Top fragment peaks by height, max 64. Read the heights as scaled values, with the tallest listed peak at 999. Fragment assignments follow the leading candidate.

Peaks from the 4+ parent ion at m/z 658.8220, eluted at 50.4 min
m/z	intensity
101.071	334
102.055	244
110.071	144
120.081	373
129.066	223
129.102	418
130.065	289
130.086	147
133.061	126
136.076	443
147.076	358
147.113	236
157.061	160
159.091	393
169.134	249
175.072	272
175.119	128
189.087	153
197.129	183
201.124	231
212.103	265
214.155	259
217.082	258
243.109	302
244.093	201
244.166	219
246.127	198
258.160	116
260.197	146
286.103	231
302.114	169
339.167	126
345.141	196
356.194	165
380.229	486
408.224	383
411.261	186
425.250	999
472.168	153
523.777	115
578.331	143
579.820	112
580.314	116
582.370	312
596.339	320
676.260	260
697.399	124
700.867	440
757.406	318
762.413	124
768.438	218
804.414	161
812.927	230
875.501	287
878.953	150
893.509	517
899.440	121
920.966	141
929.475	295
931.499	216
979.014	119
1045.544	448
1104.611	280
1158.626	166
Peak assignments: y1 +K 147.113, y2 +L 260.197, y4 +HK[+57.0215] 582.370, y5 +D 697.399, y6 +A 768.438, y7 +Y 931.499, y8 +N 1045.544, y9 +I 1158.626, y9^2 579.820, y11^2 +NQ 700.867, y12^2 +L 757.406, y14^2 +DQ 878.953, y15^2 +T 929.475, y16^2 +V 979.014, b2 +SS 175.072, b6 676.260, y1-H2O 129.102, y1-NH3 130.086, y13-NH3^2 812.927, y15-NH3^2 920.966, b2-H2O 157.061, b3-H2O 286.103, b5-H2O 472.168, a2 147.076, internal TDQ 345.141, internal QLN 356.194, imm. Q 101.071, imm. E 102.055, imm. H 110.071, imm. Y 136.076, imm. W 159.091
Putative peptide: SSEADWVTDQLNQINYADHK[+57.0215]LK - uncertain; SSEADWVTDQLNQINYADH[+57.0215]KLK - outside chance
Measured neutral mass: 2631.259 Da

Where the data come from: The enzyme used for digestion was trypsin. Spectra were acquired on Q Exactive HF-X.